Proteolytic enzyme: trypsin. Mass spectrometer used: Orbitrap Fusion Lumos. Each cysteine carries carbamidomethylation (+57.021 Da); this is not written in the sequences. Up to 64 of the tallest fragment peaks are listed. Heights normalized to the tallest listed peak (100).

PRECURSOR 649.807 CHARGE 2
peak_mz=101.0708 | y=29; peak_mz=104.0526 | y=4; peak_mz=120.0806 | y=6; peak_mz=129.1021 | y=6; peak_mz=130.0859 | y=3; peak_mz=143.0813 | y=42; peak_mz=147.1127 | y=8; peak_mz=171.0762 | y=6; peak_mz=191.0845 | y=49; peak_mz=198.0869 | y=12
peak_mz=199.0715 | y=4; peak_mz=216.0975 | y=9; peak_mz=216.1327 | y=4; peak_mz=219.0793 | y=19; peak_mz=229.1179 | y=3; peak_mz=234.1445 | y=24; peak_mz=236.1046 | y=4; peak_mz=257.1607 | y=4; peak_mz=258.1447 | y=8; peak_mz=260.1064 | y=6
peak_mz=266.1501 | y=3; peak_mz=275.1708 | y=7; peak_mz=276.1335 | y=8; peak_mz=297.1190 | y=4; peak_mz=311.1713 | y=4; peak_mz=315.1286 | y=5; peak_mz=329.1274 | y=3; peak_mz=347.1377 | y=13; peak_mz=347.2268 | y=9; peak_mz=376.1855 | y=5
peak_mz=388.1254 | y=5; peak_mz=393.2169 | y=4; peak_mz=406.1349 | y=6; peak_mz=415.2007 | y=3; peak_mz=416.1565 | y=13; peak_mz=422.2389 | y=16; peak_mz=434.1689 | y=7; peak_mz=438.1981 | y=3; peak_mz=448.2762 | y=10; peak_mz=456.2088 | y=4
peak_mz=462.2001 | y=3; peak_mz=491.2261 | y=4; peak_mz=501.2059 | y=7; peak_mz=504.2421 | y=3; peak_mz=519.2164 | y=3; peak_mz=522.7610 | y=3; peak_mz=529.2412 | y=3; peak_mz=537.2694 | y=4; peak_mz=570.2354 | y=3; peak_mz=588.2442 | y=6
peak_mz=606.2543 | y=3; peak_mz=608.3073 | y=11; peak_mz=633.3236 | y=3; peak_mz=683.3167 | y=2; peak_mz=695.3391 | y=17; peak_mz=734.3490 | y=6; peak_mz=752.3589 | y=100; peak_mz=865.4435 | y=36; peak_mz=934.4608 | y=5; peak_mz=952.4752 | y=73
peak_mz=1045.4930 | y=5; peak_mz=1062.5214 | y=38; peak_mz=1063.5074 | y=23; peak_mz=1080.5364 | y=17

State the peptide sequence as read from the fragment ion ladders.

From precursor m/z 649.807 and charge 2+, the neutral mass comes to 1297.599 Da.

Reading the y ions from the C-terminus, with water plus a proton (19.018) as the start:
y1 147.1127: +128.0949 = K
y2 234.1445: +87.0318 = S
y3 347.2268: +113.0823 = L/I
y4 448.2762: +101.0494 = T
y5 608.3073: +160.0311 = C(+57.02)
y6 695.3391: +87.0318 = S
y7 752.3589: +57.0198 = G
y8 865.4435: +113.0846 = L/I
y9 952.4752: +87.0317 = S
y10 1080.5364: +128.0612 = Q
Spacing between the final y ion and MH+: 218.07 = tentatively A + M(+15.99), or M + S, order unknown

b series, reading in from the N-terminus, initial value a proton (1.007):
b2 219.0793: +218.0720 = tentatively A + M(+15.99), or M + S, order unknown
b3 347.1377: +128.0584 = Q
b4 434.1689: +87.0312 = S

Reading, N- to C-terminus: [218.0720 Da]QSLGSCTLSK (unresolved stretches are given as masses). L = Leu or Ile.

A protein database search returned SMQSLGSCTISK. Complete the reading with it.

SM accounts for the 218.0720 gap (calc. 218.073).
Its calculated mass is 1297.601 Da, and the precursor gives 1297.599.

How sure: very high
Identified fragments: imm Q = 101.0708, imm M = 104.0526, y1-H2O = 129.1021, y1-NH3 = 130.0859, y1 = 147.1127, a2 = 191.0845, QS-H2O internal = 198.0869, QS internal = 216.0975, y2-H2O = 216.1327, b2 = 219.0793, y2 = 234.1445, SLG internal = 258.1447, MQ internal = 260.1064, b3-H2O = 329.1274, b3 = 347.1377, y3 = 347.2268, b4-H2O = 416.1565, b4 = 434.1689, y4 = 448.2762, SCTI internal = 462.2001, b5-H2O = 529.2412, y5 = 608.3073, y6 = 695.3391, y7-H2O = 734.3490, y7 = 752.3589, y8 = 865.4435, y9-H2O = 934.4608, y9 = 952.4752, y10-H2O = 1062.5214, y10-NH3 = 1063.5074, y10 = 1080.5364